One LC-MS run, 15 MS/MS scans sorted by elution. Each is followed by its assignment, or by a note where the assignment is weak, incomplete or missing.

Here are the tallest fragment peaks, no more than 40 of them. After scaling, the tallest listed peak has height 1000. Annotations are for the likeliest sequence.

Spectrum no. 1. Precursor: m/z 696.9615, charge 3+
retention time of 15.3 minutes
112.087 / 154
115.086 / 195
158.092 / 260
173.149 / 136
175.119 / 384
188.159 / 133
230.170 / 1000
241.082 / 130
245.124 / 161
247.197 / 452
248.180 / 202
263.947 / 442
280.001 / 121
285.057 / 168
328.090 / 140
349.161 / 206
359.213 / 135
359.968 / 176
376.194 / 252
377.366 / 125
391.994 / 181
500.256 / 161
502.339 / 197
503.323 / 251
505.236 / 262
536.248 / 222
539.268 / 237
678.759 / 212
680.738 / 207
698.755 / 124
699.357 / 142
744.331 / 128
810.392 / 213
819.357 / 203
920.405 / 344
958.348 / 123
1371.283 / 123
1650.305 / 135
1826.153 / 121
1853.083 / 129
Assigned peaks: R-NH3 immonium at 112.087 | y1-NH3 at 158.092 | y1 at 175.119 | tag ion at 230.170 | y2-NH3 at 245.124 | b1 at 359.213 | y4 at 376.194 | y5 at 505.236 | b8-H3PO4++ at 536.248 | y7-H2O at 744.331 | y8 at 819.357 | y9 at 920.405
Candidates:
- (+229.16)-EGS(+79.97)RGEEDTGQEEGGSR, probability 0.90

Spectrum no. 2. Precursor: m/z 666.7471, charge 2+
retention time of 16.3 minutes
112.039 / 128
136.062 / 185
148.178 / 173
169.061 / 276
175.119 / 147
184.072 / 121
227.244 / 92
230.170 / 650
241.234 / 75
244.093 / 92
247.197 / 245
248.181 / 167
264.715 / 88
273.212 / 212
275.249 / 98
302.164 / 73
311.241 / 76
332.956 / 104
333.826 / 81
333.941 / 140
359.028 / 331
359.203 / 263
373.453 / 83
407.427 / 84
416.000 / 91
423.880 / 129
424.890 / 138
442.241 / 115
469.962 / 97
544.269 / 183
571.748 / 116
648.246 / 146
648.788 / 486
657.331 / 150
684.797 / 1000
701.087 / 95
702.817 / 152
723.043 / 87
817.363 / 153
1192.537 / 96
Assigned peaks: b2-H2O at 169.061 | y1 at 175.119 | b3 at 244.093 | y3 at 359.203 | y4-H3PO4 at 442.241 | y6-H3PO4 at 657.331 | y7-H3PO4 at 817.363
Candidates:
- (+42.01)-SGGSSC(+57.02)SQT(+79.97)PSR, probability 0.35
- anything else, probability 0.65

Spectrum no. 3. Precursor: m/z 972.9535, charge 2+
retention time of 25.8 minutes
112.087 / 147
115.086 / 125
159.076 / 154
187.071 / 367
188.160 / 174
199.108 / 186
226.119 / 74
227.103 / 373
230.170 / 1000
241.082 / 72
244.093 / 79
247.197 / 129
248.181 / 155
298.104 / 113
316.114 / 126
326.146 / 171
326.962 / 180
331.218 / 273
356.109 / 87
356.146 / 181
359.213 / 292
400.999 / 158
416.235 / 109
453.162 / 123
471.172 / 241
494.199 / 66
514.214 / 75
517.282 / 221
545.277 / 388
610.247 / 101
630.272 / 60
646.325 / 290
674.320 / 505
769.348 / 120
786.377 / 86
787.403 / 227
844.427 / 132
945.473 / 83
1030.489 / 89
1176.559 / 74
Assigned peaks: -
Candidates: unknown

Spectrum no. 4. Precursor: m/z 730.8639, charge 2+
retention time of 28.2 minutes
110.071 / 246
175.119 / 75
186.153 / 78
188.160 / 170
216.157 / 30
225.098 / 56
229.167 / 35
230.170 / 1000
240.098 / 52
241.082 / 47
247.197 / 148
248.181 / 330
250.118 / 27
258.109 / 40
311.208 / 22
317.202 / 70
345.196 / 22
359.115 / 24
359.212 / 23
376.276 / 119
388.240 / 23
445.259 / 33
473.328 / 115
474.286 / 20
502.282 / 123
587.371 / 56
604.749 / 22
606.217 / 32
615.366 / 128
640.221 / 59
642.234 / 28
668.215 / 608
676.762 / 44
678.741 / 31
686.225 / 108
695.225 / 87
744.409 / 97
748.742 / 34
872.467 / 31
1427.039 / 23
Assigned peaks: tag ion at 230.170 | y1 at 376.276 | b2 at 445.259 | a3 at 474.286 | b3 at 502.282 | a4 at 587.371 | b4 at 615.366 | b5 at 744.409
Candidates:
- (+229.16)-QSGIET(+79.97)C(+57.02)K(+229.16), probability 0.75
- anything else, probability 0.25

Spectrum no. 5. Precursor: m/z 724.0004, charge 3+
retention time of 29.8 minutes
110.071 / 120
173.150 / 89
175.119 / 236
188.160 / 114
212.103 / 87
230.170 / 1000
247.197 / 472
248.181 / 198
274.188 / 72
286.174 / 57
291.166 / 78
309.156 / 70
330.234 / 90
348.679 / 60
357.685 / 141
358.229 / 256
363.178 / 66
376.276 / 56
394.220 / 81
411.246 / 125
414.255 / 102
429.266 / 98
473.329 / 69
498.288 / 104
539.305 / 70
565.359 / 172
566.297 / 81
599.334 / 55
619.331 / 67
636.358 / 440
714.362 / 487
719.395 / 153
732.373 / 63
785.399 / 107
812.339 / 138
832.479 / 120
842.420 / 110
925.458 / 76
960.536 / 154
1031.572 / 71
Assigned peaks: H immonium at 110.071 | y1 at 175.119 | tag ion at 230.170 | y2 at 274.188 | a1 at 330.234 | b1 at 358.229 | int. PQH at 363.178 | y3-NH3 at 394.220 | y3 at 411.246 | b2 at 429.266 | b3-H3PO4 at 498.288 | y4 at 539.305 | b4-H3PO4 at 599.334 | y5-NH3 at 619.331 | y5 at 636.358 | b5-H3PO4 at 714.362 | y6-H3PO4 at 719.395 | b6-H3PO4 at 785.399 | b5 at 812.339 | y7-H3PO4 at 832.479 | b7-H3PO4 at 842.420 | y9-H3PO4 at 960.536 | y10-H3PO4 at 1031.572
Candidates:
- (+229.16)-QAS(+79.97)TDAGTAGALT(+79.97)PQHVR, probability 0.85
- (+229.16)-QAST(+79.97)DAGTAGALT(+79.97)PQHVR, probability 0.15
The peaks do not settle the modification site.

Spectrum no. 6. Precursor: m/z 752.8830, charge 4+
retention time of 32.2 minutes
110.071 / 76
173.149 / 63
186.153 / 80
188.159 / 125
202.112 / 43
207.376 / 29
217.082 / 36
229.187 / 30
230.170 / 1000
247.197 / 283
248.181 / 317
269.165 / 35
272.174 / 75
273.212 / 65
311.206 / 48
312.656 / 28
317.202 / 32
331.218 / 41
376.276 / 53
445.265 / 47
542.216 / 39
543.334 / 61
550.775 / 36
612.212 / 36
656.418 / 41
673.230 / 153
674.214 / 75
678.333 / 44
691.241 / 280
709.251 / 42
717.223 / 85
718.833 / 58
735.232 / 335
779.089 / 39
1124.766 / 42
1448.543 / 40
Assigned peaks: -
Candidates: no reliable match

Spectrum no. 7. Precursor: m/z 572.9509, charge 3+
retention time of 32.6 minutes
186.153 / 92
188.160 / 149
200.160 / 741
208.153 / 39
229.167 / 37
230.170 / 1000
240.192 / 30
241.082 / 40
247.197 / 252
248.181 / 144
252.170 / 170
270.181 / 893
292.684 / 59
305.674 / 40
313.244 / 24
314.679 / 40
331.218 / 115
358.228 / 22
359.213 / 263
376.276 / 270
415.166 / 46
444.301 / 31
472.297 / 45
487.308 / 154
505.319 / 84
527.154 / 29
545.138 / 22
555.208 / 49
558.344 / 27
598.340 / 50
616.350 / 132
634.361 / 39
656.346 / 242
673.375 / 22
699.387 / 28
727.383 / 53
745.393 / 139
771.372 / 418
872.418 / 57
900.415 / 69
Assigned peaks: -
Candidates: no reliable match

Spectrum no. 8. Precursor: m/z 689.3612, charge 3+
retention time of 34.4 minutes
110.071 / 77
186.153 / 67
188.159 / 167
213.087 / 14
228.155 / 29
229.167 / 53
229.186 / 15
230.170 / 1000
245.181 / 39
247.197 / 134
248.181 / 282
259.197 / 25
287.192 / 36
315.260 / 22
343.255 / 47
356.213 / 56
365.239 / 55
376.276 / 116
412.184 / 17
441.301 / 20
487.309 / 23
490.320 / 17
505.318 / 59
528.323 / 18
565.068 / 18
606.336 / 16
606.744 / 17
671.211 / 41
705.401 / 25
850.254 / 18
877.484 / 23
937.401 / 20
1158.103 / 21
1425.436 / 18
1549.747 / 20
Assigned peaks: -
Candidates: no peptide assigned

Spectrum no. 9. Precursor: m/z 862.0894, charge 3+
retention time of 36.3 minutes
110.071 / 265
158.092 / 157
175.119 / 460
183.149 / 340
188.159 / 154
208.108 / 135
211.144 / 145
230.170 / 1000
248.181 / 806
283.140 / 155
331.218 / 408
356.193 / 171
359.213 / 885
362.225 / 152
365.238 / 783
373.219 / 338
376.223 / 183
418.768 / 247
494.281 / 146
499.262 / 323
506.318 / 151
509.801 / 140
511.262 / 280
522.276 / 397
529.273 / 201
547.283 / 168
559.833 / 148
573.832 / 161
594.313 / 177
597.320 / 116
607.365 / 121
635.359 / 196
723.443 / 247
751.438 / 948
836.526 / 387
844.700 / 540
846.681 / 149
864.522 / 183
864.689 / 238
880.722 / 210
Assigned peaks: -
Candidates: no reliable match

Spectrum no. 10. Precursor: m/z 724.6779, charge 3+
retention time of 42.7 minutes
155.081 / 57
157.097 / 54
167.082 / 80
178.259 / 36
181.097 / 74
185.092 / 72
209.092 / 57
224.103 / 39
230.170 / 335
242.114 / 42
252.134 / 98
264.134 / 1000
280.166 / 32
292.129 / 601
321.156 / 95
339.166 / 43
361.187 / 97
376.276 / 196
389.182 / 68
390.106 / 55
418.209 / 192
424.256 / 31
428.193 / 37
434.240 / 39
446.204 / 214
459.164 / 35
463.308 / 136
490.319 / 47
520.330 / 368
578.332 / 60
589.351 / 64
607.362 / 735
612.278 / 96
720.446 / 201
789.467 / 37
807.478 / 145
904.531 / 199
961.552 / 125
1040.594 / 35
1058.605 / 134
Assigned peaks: -
Candidates: unidentified

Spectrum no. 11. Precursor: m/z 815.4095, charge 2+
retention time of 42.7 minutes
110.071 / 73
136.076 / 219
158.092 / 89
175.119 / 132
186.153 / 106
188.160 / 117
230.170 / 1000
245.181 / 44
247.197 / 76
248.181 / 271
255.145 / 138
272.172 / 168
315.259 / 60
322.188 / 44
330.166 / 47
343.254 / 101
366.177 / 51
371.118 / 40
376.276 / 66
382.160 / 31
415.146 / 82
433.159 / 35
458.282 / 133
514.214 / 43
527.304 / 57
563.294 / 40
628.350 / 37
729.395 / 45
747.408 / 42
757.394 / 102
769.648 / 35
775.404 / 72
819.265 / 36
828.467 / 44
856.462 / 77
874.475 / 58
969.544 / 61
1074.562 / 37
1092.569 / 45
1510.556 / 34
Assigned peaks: Y immonium at 136.076 | y1-NH3 at 158.092 | y1 at 175.119 | tag ion at 230.170 | y2-NH3 at 255.145 | y2 at 272.172 | a1 at 315.259 | int. TEV at 330.166 | b1 at 343.254 | b2 at 458.282 | b3-H3PO4 at 527.304 | y4 at 563.294 | b4-H3PO4 at 628.350 | b5-H3PO4 at 757.394 | b6-H3PO4 at 856.462 | b7-H3PO4 at 969.544 | y9-H3PO4 at 1074.562
Candidates:
- (+229.16)-IDS(+79.97)TEVIYQPR, probability 0.90
- (+229.16)-IDST(+79.97)EVIYQPR, probability 0.05
The peaks do not settle the modification site.

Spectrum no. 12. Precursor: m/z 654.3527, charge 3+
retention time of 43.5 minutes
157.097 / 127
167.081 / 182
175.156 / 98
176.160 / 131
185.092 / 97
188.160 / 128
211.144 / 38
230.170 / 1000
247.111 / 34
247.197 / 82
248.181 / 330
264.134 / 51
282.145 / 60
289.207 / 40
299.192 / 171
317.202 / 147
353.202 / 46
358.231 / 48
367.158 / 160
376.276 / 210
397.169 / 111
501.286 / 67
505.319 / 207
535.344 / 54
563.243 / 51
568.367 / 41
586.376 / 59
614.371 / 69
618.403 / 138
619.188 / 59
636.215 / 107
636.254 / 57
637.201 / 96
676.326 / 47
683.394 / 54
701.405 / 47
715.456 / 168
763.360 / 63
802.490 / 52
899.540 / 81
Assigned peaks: tag ion at 230.170 | int. PPS-H2O at 264.134 | int. PPS at 282.145 | a1 at 289.207 | b1 at 317.202 | y4++ at 358.231 | y1 at 376.276 | b3 at 501.286 | y2 at 505.319 | a4 at 586.376 | b4 at 614.371 | y3 at 618.403 | b5-H2O at 683.394 | b5 at 701.405 | y4 at 715.456 | y5 at 802.490 | y6 at 899.540
Candidates:
- (+229.16)-SPSLSPS(+79.97)PPSPLEK(+229.16), probability 0.85
- (+229.16)-SPSLS(+79.97)PSPPSPLEK(+229.16), probability 0.10
The peaks do not settle the modification site.

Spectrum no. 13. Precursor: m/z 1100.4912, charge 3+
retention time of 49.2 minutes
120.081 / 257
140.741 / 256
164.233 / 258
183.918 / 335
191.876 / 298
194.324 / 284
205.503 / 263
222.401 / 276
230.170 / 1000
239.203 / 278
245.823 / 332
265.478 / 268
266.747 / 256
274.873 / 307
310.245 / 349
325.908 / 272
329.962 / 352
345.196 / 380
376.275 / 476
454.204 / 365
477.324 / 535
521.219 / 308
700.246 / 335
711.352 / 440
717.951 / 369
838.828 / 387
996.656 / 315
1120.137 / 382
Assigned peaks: -
Candidates: unidentified

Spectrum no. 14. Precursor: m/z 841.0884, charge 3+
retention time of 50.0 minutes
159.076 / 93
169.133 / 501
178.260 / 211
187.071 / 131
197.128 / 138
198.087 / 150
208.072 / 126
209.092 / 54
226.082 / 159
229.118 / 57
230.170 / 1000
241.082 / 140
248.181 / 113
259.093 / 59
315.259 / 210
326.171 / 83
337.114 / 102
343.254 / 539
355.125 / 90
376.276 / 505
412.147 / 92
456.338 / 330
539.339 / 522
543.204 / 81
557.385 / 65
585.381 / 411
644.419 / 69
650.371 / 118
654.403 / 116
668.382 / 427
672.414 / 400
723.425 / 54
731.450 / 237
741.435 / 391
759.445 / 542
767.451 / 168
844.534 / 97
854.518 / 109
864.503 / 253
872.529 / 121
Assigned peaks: int. EG-CO at 159.076 | int. PV-CO at 169.133 | int. EG at 187.071 | int. PV at 197.128 | int. VE at 229.118 | tag ion at 230.170 | int. EE-H2O at 241.082 | int. EE at 259.093 | a1 at 315.259 | int. EPV at 326.171 | b1 at 343.254 | y1 at 376.276 | b2 at 456.338 | y2 at 539.339 | a3 at 557.385 | b3 at 585.381 | a4 at 644.419 | y3-H2O at 650.371 | b4-H2O at 654.403 | y3 at 668.382 | b4 at 672.414 | a5 at 731.450 | b5-H2O at 741.435 | b5 at 759.445 | y4 at 767.451 | a6 at 844.534 | b6-H2O at 854.518 | y5 at 864.503 | b6 at 872.529
Candidates:
- (+229.16)-LLESSLS(+79.97)SSEGEEPVEYK(+229.16), probability 0.40
- (+229.16)-LLESSLSS(+79.97)SEGEEPVEYK(+229.16), probability 0.30
- (+229.16)-LLESSLSSS(+79.97)EGEEPVEYK(+229.16), probability 0.20
The peaks do not settle the modification site.

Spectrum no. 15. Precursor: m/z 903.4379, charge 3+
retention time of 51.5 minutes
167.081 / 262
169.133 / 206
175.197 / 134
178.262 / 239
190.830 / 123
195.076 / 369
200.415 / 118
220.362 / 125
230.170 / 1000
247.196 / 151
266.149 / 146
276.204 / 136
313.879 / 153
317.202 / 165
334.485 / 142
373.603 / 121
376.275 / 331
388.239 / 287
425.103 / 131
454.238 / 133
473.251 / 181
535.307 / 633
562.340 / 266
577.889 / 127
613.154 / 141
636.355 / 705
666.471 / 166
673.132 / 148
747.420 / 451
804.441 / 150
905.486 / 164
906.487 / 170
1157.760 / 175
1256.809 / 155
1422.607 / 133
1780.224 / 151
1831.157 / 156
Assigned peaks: tag ion at 230.170 | b1 at 317.202 | y1 at 376.275 | b2 at 388.239 | b3 at 535.307 | y3 at 562.340 | b4 at 636.355 | y5 at 747.420 | b6 at 804.441 | b7 at 905.486 | b7 13C at 906.487
Candidates:
- (+229.16)-SAFTPATATGSS(+79.97)PS(+79.97)PVLGQGEK(+229.16), probability 0.30
- (+229.16)-SAFTPATAT(+79.97)GSS(+79.97)PSPVLGQGEK(+229.16), probability 0.15
- (+229.16)-SAFTPATATGS(+79.97)S(+79.97)PSPVLGQGEK(+229.16), probability 0.15
- (+229.16)-SAFTPATAT(+79.97)GSSPS(+79.97)PVLGQGEK(+229.16), probability 0.10
- anything else, probability 0.30
The peaks do not settle the modification site.

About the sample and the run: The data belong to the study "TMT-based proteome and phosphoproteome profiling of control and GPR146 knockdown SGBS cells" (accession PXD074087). Taxonomy: Homo sapiens. The study asks how the orphan receptor GPR146 shapes protein abundance and phosphorylation signalling in human SGBS preadipocytes. Control and GPR146 knockdown cells (three replicates each) were multiplexed with TMT6plex and analysed as total proteome input and as TiO2-enriched phosphopeptides, each fractionated by high-pH reversed phase. Urea lysis, TCEP/chloroacetamide, Lys-C/trypsin digestion, HLB desalting; TiO2 phosphopeptide enrichment; TMT6plex labelling, pooling, high-pH RP fractionation; nLC1000 with 50 cm EasySpray C18, 70 min gradient, Orbitrap Fusion Lumos DDA positive mode, HCD. Conditions of this sample: strain: SGBS; material: preadipocyte cells; extract: TiO2-enriched phosphopeptides; multiplexed conditions: control and GPR146 knockdown, 3 replicates each. Proteolytic enzyme: trypsin. The spectra come from Orbitrap Fusion Lumos, and fragmentation was by HCD.